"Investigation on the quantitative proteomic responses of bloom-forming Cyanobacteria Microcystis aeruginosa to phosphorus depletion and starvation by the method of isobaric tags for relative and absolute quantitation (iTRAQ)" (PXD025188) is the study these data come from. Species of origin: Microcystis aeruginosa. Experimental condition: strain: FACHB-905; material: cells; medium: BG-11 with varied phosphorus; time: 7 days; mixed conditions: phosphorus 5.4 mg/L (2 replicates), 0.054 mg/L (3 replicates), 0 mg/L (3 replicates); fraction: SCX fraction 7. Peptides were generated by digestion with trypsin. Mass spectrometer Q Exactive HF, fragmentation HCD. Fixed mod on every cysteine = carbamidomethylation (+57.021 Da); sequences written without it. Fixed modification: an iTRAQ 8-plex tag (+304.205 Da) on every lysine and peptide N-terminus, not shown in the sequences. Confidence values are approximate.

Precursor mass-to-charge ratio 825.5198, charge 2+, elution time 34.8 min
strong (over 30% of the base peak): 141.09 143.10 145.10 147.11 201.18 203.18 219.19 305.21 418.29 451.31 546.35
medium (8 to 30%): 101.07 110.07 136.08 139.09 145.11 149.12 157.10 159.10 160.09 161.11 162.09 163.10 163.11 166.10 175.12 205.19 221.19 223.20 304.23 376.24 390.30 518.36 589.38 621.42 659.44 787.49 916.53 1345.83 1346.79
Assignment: LQLQELGLK
Probability correct: 99%
PTMs: only the fixed ones
Chemical formula: C61[13C]14H132N18[15N]2O20
Theoretical neutral mass: 1649.0337 Da
Share of listed intensity explained: 26%
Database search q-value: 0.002
Protein match: Uncharacterized protein (MAE_47310, B0JUV5)
Protein positions: 352-360
Peak annotations: 101.07 is immonium Q, 305.21 is cleaved tag, 390.30 is a1, 418.29 is b1, 451.31 is y1, 518.36 is a2, 546.35 is b2, 621.42 is y3, 659.44 is b3, 787.49 is b4, 916.53 is b5